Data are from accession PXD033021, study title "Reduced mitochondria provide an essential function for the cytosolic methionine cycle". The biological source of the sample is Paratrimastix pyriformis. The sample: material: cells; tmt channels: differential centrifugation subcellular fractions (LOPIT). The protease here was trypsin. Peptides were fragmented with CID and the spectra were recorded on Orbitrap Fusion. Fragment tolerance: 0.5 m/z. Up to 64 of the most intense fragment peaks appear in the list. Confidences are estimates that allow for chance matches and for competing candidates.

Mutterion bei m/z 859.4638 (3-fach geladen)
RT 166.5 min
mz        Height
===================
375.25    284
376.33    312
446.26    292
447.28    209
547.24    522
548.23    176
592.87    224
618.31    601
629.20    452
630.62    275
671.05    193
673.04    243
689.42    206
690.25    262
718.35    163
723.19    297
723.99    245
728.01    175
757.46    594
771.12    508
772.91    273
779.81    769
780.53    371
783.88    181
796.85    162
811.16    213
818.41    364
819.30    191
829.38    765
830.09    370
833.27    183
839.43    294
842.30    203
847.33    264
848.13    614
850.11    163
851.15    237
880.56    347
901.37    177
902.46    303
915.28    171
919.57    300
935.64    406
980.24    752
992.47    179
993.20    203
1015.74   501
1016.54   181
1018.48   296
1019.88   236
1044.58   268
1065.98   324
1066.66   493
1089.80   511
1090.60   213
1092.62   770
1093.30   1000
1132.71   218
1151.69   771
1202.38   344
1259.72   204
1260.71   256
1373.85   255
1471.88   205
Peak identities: y(3) +VTR (375.25) | y(4) +A (446.26) | y(5) +T (547.24) | y(6) +A (618.31) | y(7) +A (689.42) | y(8) +E (818.41) | y(9) +T (919.57) | y(10) +V (1018.48) | b(8) (1044.58) | b(11) +SAG (1259.72) | b(11)++ (630.62) | b(13)++ +WL (779.81) | b(14)++ +V (829.38) | b(17)++ +TEA (980.24) | b(18)++ +A (1015.74) | b(19)++ +T (1065.98) | y(9)-H2O (901.37) | b(16)-H2O++ (935.64) | b(20)-H2O++ (1092.62) | y(14)++ or b(12)++ (723.19) | b(13)-H2O++ or b(5) (771.12) | y(5) M+1 (548.23) | y(8) M+1 (819.30)
Rank 1: [TMT6plex]-EEGLLTATSAGWLVTEAATAVTR - very strong, 99%
PTMs: a TMT 6/10/11-plex tag on the N-terminus; Monoisotopic mass: 2575.3696 Da; Precursor mass error: -0.0 ppm; Intensity explained: 43%; Bonds covered: 10 of 22; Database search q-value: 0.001; Neutral mass: 2575.370 Da